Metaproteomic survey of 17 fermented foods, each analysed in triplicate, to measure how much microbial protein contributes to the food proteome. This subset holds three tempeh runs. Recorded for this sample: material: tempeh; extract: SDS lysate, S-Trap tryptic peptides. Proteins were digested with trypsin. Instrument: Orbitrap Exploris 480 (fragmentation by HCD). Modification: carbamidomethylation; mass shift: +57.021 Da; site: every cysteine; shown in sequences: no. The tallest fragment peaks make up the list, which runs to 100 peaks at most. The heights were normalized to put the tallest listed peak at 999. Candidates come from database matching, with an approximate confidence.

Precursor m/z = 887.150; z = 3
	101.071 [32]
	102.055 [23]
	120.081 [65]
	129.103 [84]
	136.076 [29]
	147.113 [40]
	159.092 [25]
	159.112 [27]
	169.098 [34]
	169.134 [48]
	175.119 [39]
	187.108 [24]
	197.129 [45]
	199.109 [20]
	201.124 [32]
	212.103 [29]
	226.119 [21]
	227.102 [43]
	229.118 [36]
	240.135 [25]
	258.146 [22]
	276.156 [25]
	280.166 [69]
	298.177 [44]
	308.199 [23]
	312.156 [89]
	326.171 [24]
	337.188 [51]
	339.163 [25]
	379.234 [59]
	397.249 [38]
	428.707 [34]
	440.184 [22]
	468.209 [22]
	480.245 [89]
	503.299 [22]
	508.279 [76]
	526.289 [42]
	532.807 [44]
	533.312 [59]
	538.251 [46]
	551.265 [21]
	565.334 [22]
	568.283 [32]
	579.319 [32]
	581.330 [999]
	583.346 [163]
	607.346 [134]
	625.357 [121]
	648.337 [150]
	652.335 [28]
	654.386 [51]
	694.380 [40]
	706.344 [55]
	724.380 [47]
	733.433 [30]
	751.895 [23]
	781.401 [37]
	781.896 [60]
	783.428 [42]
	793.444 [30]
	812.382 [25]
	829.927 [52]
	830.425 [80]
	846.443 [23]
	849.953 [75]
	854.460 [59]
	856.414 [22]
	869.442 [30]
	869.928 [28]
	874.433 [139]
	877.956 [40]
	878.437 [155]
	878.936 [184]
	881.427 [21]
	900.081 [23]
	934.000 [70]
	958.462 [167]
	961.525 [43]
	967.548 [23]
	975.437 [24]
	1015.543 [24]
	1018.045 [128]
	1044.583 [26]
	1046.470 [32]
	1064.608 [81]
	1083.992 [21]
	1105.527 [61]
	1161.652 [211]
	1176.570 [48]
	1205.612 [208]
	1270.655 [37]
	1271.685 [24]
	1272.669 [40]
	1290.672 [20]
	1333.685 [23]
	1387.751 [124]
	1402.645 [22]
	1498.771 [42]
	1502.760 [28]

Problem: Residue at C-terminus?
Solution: Lysine (K).

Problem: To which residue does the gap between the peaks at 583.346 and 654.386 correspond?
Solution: The spacing of 71.040 matches alanine (A), whose residue mass is 71.037.

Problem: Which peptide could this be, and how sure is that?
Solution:
1. VEPVTVPAPAPVDPEPPLAEAPPLEK: 0.99

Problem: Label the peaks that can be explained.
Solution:
102.055,imm E
129.103,y1-H2O
147.113,y1
169.098,internal PA
169.134,internal PV-CO
197.129,internal PV
199.109,internal EP-CO
201.124,a2
227.102,internal EP
229.118,b2
240.135,internal APA
258.146,y2-H2O
276.156,y2
298.177,a3
308.199,internal PPL
312.156,internal PVD
326.171,b3
337.188,internal PAPA
379.234,internal PPLA
397.249,internal PVTV
480.245,internal PAPVD
508.279,b5-H2O
526.289,b5
532.807,y10++
533.312,internal PAPAPV
538.251,internal PVDPE
565.334,y5-H2O
579.319,internal PPLAEA
581.330,y11++
583.346,y5
607.346,b6-H2O
625.357,b6
654.386,y6
694.380,y13++
751.895,y14++
783.428,y7
793.444,b8
849.953,y16++
854.460,y8
934.000,y18++
961.525,b10
967.548,y9
1018.045,y20++
1064.608,y10
1161.652,y11
1271.685,y25-H2O++
1272.669,b13
1387.751,y13
1498.771,b15
1502.760,y14